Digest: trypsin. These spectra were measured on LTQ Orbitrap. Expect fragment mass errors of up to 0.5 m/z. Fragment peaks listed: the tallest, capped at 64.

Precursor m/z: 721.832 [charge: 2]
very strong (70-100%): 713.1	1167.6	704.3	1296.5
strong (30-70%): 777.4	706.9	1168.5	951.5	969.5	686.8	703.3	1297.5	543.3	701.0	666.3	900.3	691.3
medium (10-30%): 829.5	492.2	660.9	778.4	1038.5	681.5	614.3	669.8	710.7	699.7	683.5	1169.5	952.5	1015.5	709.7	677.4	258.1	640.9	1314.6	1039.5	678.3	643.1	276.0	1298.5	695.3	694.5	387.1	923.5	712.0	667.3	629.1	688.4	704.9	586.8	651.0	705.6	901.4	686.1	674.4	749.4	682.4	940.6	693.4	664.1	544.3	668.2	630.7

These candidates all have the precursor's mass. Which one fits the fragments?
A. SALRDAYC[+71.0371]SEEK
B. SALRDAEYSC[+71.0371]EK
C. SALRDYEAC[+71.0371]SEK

A; SALRDAYC[+71.0371]SEEK. Matched b and y ions stand at 15 for A, 10 for B and 8 for C.

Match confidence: very likely, 90%
Fragment ions: 276.0 (y(2)), 492.2 (y(4)), 666.3 (y(5)), 829.5 (y(6)), 900.3 (y(7)), 1015.5 (y(8)), 643.1 (y(10)++), 543.3 (b(5)), 614.3 (b(6)), 777.4 (b(7)), 951.5 (b(8)), 1038.5 (b(9)), 1167.6 (b(10)), 1296.5 (b(11)), 749.4 (a(7)), 713.1 (prec-H2O++), 544.3 (b(5) iso1), 667.3 (y(5) iso1), 778.4 (b(7) iso1), 901.4 (y(7) iso1), 952.5 (b(8) iso1), 1039.5 (b(9) iso1), 1168.5 (b(10) iso1), 1297.5 (b(11) iso1)